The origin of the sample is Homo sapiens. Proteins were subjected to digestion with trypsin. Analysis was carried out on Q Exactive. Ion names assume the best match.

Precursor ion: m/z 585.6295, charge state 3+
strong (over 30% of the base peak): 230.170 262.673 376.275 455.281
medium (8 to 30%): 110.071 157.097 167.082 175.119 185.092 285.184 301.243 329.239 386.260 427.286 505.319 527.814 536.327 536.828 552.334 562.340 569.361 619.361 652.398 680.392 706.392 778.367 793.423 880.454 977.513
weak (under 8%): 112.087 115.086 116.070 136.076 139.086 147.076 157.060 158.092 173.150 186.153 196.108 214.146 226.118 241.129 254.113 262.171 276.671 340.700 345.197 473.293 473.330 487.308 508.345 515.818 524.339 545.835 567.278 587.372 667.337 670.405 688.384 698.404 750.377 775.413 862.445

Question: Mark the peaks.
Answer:
y1	376.275
y2	505.319
y3	562.340
y4	619.361
y5	706.392
y6	793.423
y7	880.454
y8	977.513
b1	329.239
b2	386.260
b5	778.367
y2-H2O	487.308
y5-H2O	688.384
y6-H2O	775.413
y7-H2O	862.445
b3-H3PO4	455.281
b4-H3PO4	552.334
b5-H3PO4	680.392
a1	301.243
a5	750.377
tag ion	230.170

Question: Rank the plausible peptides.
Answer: [TMT6plex]-VGS[Phospho]PQPSSSGGEK[TMT6plex]
Confidence in the match: secure

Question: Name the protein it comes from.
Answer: ATP-dependent DNA helicase Q4 (RECQL4, O94761), residues 249 to 261.

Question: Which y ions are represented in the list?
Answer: y1, y2, y3, y4, y5, y6, y7 and y8.

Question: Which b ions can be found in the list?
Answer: b1, b2 and b5.

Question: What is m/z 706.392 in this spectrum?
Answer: m/z 706.392 represents y5, namely the last 5 residues (SGGEK), charge 1+.